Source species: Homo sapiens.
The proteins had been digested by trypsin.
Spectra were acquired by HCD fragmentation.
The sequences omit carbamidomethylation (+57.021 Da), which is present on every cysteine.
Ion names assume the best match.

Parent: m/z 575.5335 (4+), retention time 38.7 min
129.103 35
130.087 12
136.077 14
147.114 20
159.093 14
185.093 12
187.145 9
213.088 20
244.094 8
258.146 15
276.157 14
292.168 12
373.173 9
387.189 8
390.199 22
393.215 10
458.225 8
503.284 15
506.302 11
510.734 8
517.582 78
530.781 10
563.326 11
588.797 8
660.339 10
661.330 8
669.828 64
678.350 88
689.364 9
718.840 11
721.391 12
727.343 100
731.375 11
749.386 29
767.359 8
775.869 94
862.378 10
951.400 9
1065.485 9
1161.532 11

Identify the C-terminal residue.
Lysine [K].

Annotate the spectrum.
y1-18 129.103, y1-17 130.087, imm Y 136.077, y1 147.114, imm W 159.093, int(PD-28) 185.093, int(PD) 213.088, int(NE) 244.094, y2-18 258.146, y2 276.157, b2 292.168, y3-17 373.173, int(TLGD) 387.189, y3 390.199, b3 393.215, y4 503.284, b4 506.302, y12^3 517.582, y8^2 530.781, b5 563.326, b6-18 660.339, y10^2 669.828, b6 678.350, y5 689.364, a7 721.391, y11^2 727.343, b7-18 731.375, b7 749.386, y12-17^2 767.359, y12^2 775.869

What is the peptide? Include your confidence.
KYTLGDAPDYDRSQWLNEK
Estimated confidence: very high

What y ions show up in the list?
y1, y2, y3, y4, y5, y8, y10, y11 and y12.

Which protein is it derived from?
Glutathione S-transferase Mu 5 (GSTM5, P46439), residues 32 to 50.

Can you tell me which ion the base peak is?
It is y11^2 at m/z 727.343: the last 11 residues (DYDRSQWLNEK), charge 2+.

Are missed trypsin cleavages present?
2 missed: after K1 and R12.